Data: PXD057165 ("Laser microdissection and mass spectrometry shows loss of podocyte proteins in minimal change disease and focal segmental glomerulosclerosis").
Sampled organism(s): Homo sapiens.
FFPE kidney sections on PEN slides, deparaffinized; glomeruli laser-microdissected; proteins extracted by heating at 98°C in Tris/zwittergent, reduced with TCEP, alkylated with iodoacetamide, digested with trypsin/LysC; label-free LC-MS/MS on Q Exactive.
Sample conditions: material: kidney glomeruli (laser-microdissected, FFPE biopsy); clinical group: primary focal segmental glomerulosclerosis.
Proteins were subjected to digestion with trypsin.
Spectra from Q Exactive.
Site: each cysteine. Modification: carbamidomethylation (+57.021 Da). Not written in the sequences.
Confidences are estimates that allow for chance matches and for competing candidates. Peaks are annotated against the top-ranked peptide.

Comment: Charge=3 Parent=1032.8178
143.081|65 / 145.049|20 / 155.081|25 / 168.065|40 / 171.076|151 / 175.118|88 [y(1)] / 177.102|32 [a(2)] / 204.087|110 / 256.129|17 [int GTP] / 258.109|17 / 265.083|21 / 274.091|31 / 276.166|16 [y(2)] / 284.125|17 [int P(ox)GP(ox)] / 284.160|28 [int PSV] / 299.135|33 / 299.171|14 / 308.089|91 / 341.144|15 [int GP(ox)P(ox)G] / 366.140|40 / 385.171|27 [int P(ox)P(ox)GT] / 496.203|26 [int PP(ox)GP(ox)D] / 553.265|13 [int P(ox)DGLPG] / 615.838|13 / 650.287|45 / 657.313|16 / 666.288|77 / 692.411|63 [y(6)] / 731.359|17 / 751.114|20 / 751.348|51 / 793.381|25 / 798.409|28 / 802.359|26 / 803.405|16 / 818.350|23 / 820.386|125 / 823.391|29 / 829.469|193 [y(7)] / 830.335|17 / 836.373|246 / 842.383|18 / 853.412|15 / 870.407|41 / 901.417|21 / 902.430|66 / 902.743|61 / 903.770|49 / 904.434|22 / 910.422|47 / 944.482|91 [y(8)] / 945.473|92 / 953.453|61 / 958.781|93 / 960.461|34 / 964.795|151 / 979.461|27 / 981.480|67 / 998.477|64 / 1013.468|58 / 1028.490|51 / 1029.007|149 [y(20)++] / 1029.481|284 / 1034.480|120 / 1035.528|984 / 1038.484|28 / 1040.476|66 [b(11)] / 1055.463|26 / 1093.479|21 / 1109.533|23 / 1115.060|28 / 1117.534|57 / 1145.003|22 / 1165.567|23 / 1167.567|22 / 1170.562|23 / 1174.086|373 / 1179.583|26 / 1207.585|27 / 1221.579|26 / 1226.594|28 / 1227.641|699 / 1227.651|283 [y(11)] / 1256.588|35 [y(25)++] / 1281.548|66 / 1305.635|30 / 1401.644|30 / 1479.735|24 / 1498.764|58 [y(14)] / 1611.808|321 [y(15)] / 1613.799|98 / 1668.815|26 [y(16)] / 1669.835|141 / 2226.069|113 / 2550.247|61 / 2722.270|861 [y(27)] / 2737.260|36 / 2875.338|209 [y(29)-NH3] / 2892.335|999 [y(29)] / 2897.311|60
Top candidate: GFP(ox)GPP(ox)GP(ox)DGLPGSM(ox)GP(ox)P(ox)GTPSVDHGFLVTR
Assignment confidence: 20%
Alternatives: GFP(ox)GP(ox)PGP(ox)DGLP(ox)GSMGP(ox)P(ox)GTPSVDHGFLVTR (10%); none of these (70%)
Neutral mass: 3095.432 Da